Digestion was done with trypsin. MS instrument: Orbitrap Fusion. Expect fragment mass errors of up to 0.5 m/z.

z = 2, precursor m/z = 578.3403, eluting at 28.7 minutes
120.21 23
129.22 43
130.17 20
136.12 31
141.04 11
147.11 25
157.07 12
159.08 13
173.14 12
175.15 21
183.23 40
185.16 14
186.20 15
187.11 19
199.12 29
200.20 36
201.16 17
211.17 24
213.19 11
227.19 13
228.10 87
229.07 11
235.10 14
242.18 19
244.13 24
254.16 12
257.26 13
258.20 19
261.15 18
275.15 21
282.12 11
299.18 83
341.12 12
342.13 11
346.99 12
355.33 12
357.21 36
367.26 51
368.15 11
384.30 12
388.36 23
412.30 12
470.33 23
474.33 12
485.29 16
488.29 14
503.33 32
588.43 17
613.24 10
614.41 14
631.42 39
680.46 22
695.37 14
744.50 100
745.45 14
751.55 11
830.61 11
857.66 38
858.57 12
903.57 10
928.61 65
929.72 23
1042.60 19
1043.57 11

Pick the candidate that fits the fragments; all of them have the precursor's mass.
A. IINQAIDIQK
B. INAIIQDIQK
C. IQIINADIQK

Option: B; peptide: INAIIQDIQK. b and y ions matched to peaks: 8 for A, 12 for B and 7 for C.

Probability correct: 0.99
Matched peaks:
  744.50 y6
  228.10 b2
  299.18 b3
  928.61 y8
  129.22 y1-H2O
  631.42 y5
  857.66 y7
  200.20 a2
  503.33 y4
  147.11 y1
  211.17 b2-NH3
  929.72 y8 isotope
  388.36 y3
  275.15 y2
  1042.60 y9
  258.20 y2-NH3
  485.29 y4-H2O
  745.45 y6 isotope
  614.41 y5-NH3
  257.26 y2-H2O
  412.30 b4
  858.57 y7 isotope
  384.30 a4
  282.12 b3-NH3
  1043.57 y9 isotope
  751.55 b7-NH3